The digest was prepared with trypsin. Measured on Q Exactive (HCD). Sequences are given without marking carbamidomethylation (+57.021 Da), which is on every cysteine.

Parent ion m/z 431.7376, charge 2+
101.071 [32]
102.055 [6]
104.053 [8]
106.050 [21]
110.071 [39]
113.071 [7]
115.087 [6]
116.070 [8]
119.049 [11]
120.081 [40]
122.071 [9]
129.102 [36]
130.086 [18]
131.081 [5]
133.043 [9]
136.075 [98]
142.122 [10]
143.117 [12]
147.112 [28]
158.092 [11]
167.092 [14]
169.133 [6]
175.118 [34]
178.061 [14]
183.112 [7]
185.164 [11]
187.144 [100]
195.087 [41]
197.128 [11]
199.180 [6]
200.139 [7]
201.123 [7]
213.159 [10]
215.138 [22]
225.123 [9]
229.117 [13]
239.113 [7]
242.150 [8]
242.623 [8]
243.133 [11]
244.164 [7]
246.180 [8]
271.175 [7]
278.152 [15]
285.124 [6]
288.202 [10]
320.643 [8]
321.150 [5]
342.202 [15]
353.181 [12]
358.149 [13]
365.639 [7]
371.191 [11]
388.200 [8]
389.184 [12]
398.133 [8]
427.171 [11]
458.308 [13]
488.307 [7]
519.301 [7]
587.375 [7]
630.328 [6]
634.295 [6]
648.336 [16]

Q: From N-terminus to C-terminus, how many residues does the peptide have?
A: The peptide is 7 residues long.

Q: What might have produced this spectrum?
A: TIELQMK
Confidence: 95%

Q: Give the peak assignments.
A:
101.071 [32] imm(Q)
102.055 [6] imm(E)
104.053 [8] imm(M)
106.050 [21] n/a
110.071 [39] n/a
113.071 [7] n/a
115.087 [6] n/a
116.070 [8] n/a
119.049 [11] n/a
120.081 [40] n/a
122.071 [9] n/a
129.102 [36] y1-18
130.086 [18] y1-17
131.081 [5] n/a
133.043 [9] n/a
136.075 [98] n/a
142.122 [10] n/a
143.117 [12] n/a
147.112 [28] y1
158.092 [11] n/a
167.092 [14] n/a
169.133 [6] n/a
175.118 [34] n/a
178.061 [14] n/a
183.112 [7] n/a
185.164 [11] n/a
187.144 [100] a2
195.087 [41] n/a
197.128 [11] b2-18
199.180 [6] n/a
200.139 [7] n/a
201.123 [7] n/a
213.159 [10] n/a
215.138 [22] b2
225.123 [9] n/a
229.117 [13] n/a
239.113 [7] n/a
242.150 [8] n/a
242.623 [8] n/a
243.133 [11] n/a
244.164 [7] n/a
246.180 [8] n/a
271.175 [7] n/a
278.152 [15] y2
285.124 [6] n/a
288.202 [10] n/a
320.643 [8] n/a
321.150 [5] n/a
342.202 [15] n/a
353.181 [12] int(ELQ-18)
358.149 [13] n/a
365.639 [7] n/a
371.191 [11] int(ELQ)
388.200 [8] y3-18
389.184 [12] y3-17
398.133 [8] n/a
427.171 [11] n/a
458.308 [13] n/a
488.307 [7] n/a
519.301 [7] n/a
587.375 [7] n/a
630.328 [6] y5-18
634.295 [6] n/a
648.336 [16] y5

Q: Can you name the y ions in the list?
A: y1, y2 and y5.

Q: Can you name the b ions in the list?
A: b2.